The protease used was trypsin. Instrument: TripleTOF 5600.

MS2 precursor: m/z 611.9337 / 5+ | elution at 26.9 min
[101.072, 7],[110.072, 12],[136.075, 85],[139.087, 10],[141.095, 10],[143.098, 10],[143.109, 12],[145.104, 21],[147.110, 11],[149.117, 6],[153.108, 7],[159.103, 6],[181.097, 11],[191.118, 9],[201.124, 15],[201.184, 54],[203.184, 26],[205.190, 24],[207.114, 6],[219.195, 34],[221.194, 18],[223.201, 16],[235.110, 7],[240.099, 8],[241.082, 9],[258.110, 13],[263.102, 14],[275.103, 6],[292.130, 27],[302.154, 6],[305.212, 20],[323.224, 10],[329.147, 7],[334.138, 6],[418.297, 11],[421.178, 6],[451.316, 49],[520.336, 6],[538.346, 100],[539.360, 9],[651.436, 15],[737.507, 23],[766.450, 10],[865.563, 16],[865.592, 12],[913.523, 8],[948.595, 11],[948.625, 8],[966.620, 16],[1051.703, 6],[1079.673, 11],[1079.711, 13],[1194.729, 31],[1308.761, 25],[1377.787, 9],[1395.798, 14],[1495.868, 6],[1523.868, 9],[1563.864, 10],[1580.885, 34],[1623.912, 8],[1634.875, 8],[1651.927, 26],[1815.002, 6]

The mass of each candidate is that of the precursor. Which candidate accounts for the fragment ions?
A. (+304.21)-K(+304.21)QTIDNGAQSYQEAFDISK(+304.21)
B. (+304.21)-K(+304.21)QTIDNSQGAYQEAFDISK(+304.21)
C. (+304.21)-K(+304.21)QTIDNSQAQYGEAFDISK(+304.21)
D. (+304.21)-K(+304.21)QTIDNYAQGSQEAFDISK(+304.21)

Choose B, (+304.21)-K(+304.21)QTIDNSQGAYQEAFDISK(+304.21). Matched b and y ions by option: 13 for A, 16 for B, 13 for C and 12 for D.

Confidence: confident
Peaks accounted for: 101.072 (imm. Q), 136.075 (imm. Y), 201.124 (internal-IS), 240.099 (internal-QE-H2O), 258.110 (internal-QE), 263.102 (internal-FD), 292.130 (internal-YQ), 305.212 (intact tag), 329.147 (internal-QEA), 334.138 (internal-AFD), 451.316 (y1+), 520.336 (y2-H2O+), 538.346 (y2+), 651.436 (y3+), 737.507 (b1+), 766.450 (y4+), 865.563 (b2+), 913.523 (y5+), 948.595 (b3-H2O+), 966.620 (b3+), 1051.703 (a4+), 1079.711 (b4+), 1194.729 (b5+), 1308.761 (b6+), 1377.787 (b7-H2O+), 1395.798 (b7+), 1495.868 (a8+), 1523.868 (b8+), 1563.864 (b9-NH3+), 1580.885 (b9+), 1623.912 (a10+), 1634.875 (b10-NH3+), 1651.927 (b10+), 1815.002 (b11+)